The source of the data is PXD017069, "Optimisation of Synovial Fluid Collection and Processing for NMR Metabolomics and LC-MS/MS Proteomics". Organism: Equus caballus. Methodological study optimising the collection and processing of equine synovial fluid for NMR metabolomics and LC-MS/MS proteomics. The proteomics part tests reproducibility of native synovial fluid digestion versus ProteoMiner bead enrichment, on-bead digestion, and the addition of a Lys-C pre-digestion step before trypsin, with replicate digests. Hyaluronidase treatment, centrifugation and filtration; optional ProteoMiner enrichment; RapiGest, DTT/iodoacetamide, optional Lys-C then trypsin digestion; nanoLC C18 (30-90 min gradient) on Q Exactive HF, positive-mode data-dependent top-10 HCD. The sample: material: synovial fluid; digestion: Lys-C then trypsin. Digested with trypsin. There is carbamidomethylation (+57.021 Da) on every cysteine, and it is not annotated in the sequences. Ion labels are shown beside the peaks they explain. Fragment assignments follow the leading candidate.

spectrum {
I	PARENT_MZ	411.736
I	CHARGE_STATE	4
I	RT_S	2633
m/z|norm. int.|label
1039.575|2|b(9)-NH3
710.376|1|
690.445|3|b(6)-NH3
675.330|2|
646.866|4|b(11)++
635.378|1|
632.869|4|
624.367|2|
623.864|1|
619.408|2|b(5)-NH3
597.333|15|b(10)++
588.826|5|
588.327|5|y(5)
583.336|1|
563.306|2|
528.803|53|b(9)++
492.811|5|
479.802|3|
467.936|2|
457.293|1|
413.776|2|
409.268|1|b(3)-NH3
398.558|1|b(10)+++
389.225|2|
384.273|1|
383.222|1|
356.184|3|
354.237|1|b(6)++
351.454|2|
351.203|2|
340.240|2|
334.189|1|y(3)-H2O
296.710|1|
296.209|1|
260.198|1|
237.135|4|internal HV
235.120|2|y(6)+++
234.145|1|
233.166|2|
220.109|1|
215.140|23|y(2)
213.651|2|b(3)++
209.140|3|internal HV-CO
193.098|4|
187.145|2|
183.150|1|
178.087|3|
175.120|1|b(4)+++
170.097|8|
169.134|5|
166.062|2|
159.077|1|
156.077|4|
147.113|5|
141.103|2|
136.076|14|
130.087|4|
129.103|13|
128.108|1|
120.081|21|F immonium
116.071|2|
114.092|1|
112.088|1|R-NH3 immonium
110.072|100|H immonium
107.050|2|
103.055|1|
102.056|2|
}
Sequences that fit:
  LRRPIAFSDHVHPV (near certain)
PTMs: none | Molecular formula: C75H118N24O18 | Calculated monoisotopic mass: 1642.9056 Da | Explained intensity: 65% | Bonds covered: 8 of 13 | Source protein: Prothrombin (F2, F7BFJ1) | Protein's organism: Equus caballus | Stretches of unproven order: L1-R3, I5-A6, F7-S8, P13-V14